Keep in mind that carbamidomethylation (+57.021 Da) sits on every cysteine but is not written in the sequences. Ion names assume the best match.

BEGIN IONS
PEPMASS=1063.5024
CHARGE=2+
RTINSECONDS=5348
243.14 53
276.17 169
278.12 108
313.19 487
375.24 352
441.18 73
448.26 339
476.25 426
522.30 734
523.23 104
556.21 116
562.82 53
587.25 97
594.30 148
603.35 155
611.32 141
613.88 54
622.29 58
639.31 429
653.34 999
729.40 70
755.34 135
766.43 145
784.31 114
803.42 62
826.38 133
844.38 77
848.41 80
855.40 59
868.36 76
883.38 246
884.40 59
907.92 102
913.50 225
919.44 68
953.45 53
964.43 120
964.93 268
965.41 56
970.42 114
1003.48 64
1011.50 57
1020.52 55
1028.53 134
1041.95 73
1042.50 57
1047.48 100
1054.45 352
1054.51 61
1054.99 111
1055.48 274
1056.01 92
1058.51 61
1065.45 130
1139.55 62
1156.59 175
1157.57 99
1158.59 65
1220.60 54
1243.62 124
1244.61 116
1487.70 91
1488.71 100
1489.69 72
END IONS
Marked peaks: {"276.17": "y2 +TR", "375.24": "y3 +V", "522.30": "y4 +F", "653.34": "y5 +M", "766.43": "y6 +I", "913.50": "y7 +F", "1028.53": "y8 +D", "1156.59": "y9 +Q", "1243.62": "y10 +S", "1487.70": "y12 +DE", "964.43": "y15^2 +NYY", "313.19": "b3 +VVN", "476.25": "b4 +Y", "639.31": "b5 +Y", "883.38": "b7 +DE", "970.42": "b8 +S", "1011.50": "y8-17", "1139.55": "y9-17", "622.29": "b5-17", "448.26": "a4", "611.32": "a5", "1054.51": "parent-18^2", "1054.99": "parent-17^2", "278.12": "NY internal", "441.18": "NYY internal", "556.21": "NYYD internal", "964.93": "y15^2 iso1", "1488.71": "y12 iso1"}
Rank 1: VVNYYDESQDFIMFVTR [0.99]
Chemical formula: C97H140N22O30S; Calculated monoisotopic mass: 2124.9826 Da; Precursor error: +3.6 ppm; Intensity explained: 65%; Measured neutral mass: 2124.990 Da; Order not shown by the fragments: D6-E7, T16-R17

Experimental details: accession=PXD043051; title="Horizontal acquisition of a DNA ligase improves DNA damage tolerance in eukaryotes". The sample was taken from Adineta vaga. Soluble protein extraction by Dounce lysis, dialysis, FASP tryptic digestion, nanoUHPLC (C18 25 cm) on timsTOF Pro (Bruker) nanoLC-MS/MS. Conditions of this sample: material: whole animal soluble protein extract. The proteins had been digested by trypsin. Instrument for these spectra: timsTOF Pro.